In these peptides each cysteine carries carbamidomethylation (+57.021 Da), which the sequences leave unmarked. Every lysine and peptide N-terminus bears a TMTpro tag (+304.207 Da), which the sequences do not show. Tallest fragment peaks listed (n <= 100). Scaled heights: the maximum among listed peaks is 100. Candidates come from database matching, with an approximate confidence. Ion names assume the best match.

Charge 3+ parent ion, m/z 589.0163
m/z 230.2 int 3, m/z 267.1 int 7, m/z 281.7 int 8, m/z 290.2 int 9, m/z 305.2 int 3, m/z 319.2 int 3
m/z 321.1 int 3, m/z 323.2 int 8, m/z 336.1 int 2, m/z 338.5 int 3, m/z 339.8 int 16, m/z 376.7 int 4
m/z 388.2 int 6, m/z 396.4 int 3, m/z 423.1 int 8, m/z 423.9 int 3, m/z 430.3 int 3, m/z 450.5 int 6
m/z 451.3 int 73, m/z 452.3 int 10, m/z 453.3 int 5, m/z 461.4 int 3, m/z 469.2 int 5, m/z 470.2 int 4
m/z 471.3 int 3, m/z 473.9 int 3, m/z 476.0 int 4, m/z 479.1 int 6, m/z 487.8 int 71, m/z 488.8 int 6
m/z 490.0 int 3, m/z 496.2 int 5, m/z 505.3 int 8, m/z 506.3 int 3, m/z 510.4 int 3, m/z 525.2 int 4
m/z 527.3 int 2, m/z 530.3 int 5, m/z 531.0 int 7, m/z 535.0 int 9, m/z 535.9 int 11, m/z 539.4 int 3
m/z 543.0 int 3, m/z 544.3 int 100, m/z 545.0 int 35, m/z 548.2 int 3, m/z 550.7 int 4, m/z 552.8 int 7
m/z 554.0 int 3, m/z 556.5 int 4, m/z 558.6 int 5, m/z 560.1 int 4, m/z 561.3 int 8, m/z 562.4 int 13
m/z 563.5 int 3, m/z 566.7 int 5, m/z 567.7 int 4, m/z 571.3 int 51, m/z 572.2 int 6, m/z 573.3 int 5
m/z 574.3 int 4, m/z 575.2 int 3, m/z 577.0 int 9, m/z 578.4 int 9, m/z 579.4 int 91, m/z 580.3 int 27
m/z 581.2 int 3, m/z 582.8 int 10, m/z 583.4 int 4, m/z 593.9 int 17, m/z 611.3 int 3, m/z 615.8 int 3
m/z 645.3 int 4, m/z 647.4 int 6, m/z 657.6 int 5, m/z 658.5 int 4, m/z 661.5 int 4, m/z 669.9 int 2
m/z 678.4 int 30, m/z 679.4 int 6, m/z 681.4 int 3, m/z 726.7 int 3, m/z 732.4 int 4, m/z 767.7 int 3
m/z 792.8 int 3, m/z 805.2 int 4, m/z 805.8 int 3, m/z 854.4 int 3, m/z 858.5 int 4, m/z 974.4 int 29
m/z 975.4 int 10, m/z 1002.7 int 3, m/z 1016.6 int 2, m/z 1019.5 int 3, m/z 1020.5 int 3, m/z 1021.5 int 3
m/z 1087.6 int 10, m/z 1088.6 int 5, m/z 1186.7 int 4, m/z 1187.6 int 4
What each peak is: 451.3 [y1 +K], 579.4 [y2 +Q], 290.2 [y2(2+)], 678.4 [y3 +V], 339.8 [y3(2+)], 582.8 [y7(2+)], 505.3 [b2 +SL], 423.1 [b5(2+) +PNE], 974.4 [b6 +E], 487.8 [b6(2+)], 1087.6 [b7 +I], 544.3 [b7(2+)], 1186.7 [b8 +V], 593.9 [b8(2+)], 561.3 [y2-18], 562.4 [y2-17], 452.3 [y1 M+1], 506.3 [b2 M+1], 563.5 [y2-17 M+1], 580.3 [y2 M+1], 679.4 [y3 M+1], 975.4 [b6 M+1], 1088.6 [b7 M+1]
Candidates:
#1 SLPNEEIVQK - 99%
Calculated monoisotopic mass: 1764.0278 Da; Error: -0.4 ppm; Share of listed intensity explained: 58%; Backbone bonds with an ion: 7 of 9; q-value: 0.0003; Source protein: Protein SON (SON, P18583)

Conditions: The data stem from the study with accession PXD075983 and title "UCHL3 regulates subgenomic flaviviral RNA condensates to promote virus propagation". Material from Homo sapiens was analysed. The sample: strain: HEK293; material: streptavidin pulldown of cell lysate; extract: biotinylated proteins (BASU proximity labelling, streptavidin enrichment); mixed conditions: ZIKV sfRNA-BoxB or control RNA motif, Zika virus or mock infection. Digest: trypsin. Fragmentation: CID; instrument: Q Exactive HF. The fragment scans are low resolution (about ±0.5 m/z).